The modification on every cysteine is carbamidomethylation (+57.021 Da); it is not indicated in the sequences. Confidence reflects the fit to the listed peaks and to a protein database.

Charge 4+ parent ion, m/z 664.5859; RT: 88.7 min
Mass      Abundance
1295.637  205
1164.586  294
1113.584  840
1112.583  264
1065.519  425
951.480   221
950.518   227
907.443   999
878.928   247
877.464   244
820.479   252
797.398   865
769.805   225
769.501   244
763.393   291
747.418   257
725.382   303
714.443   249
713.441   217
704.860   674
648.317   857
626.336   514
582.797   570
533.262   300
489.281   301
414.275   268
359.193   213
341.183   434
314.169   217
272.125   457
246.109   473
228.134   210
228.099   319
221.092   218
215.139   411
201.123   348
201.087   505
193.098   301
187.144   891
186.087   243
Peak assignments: 489.28 [y4+] | 626.34 [y5+ +H] | 763.39 [y6+ +H] | 951.48 [y8+ +ST] | 1065.52 [y9+ +N] | 533.26 [y9++] | 1164.59 [y10+ +V] | 582.80 [y10++] | 1295.64 [y11+ +M] | 648.32 [y11++] | 704.86 [y12++ +L] | 797.40 [y14++ +GQ] | 878.93 [y15++ +Y] | 907.44 [y16++ +G] | 246.11 [b3+ +SGT] | 359.19 [b4+ +L] | 228.10 [b3-H2O+] | 341.18 [b4-H2O+] | 725.38 [b8-H2O+] | 186.09 [GQ internal] | 187.14 [TL-CO internal] | 193.10 [GY-CO internal] | 201.09 [AE internal] | 215.14 [TL internal] | 221.09 [GY internal] | 228.13 [AVG internal] | 272.13 [AEA internal] | 314.17 [LAE internal]
Peptide: SGTLLAEAVGYGQLMVNSTHHQSVR - 99%
Elemental formula: C113H183N35O37S; Calculated mass: 2654.3235 Da; Mass error: -3.4 ppm; Protein match: Class I glutamine amidotransferase family protein (MXAN_5086, Q1D283); Organism: Myxococcus xanthus; Precursor neutral mass: 2654.314 Da; Order not shown by the fragments: S1-T3, L5-V9, G12-Q13, S18-T19, Q22-R25

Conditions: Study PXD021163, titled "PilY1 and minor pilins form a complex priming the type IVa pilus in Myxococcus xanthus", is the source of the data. Species of origin: Myxococcus xanthus DK 1622. Sample conditions: strain: DK1622 derivative. The peptides come from proteins digested with trypsin. The instrument was Q Exactive.